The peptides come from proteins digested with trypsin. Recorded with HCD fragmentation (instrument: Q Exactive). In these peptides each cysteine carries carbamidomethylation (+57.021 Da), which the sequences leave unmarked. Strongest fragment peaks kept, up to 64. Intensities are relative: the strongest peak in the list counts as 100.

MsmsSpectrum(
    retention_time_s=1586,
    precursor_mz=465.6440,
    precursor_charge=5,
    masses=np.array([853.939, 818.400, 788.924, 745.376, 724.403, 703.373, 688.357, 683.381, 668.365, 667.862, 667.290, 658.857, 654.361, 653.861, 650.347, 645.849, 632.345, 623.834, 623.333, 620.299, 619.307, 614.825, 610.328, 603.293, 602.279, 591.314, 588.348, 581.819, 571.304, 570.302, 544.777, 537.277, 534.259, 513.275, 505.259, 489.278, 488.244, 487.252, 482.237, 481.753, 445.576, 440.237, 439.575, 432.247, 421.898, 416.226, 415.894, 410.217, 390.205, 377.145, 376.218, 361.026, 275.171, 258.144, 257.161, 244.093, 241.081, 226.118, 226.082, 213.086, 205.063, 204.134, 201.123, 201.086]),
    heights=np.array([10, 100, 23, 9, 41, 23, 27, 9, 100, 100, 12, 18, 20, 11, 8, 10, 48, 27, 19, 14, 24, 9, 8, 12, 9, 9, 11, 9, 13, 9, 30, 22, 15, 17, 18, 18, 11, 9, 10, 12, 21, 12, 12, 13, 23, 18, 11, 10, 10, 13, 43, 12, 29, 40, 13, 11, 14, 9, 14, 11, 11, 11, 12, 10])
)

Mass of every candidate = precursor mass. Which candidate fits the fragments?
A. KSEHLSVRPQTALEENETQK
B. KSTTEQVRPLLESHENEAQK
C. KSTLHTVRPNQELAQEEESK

Answer: A
Matches among the b and y ions: 12 for A, 1 for B and 1 for C.

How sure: 99%
What each peak is: internal-LS 201.123; internal-EN-H2O 226.082; internal-PQ 226.118; internal-EN 244.093; y2-H2O 257.161; y2-NH3 258.144; y2 275.171; y3 376.218; b11(3+) 421.898; b12(3+) 445.576; b4 482.237; y4-H2O 487.252; y4 505.259; b10(2+) 581.819; y5-NH3 602.279; y5 619.307; b11-H2O(2+) 623.333; b11-NH3(2+) 623.834; b11(2+) 632.345; b12-H2O(2+) 658.857; b12(2+) 667.862; b12(2+)+i 668.365; b13(2+) 724.403; b14(2+) 788.924